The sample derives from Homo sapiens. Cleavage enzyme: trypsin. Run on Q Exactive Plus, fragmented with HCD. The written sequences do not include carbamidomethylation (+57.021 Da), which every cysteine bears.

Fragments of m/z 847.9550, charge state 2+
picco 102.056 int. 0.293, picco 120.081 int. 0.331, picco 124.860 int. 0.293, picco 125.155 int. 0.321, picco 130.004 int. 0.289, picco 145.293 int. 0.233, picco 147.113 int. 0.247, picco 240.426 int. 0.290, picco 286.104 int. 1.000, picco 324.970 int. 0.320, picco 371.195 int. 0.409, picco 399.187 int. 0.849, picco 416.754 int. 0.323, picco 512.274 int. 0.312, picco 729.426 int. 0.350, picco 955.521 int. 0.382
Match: [+27.9949]-QEILVEPEPLFGAPK [possible, 40%]
Marked peaks: 102.056 imm(E); 120.081 imm(F); 147.113 y1; 286.104 b2; 371.195 a3; 399.187 b3; 512.274 b4; 729.426 y7; 955.521 y9